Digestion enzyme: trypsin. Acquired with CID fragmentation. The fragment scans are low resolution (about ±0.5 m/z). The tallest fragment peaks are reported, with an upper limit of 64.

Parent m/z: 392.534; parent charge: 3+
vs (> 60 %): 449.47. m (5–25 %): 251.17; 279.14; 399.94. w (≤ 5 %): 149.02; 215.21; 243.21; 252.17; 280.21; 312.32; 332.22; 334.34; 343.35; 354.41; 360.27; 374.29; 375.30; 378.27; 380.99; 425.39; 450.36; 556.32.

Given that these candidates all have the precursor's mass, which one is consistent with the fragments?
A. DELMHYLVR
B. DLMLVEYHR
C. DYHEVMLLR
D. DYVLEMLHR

D, sequence DYVLEMLHR.

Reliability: very high, 99%
Fragment ions: 251.17 -> a2, 279.14 -> b2, 343.35 -> y5++, 360.27 -> b3-H2O, 378.27 -> b3, 399.94 -> y6++, 449.47 -> y7++, 556.32 -> y4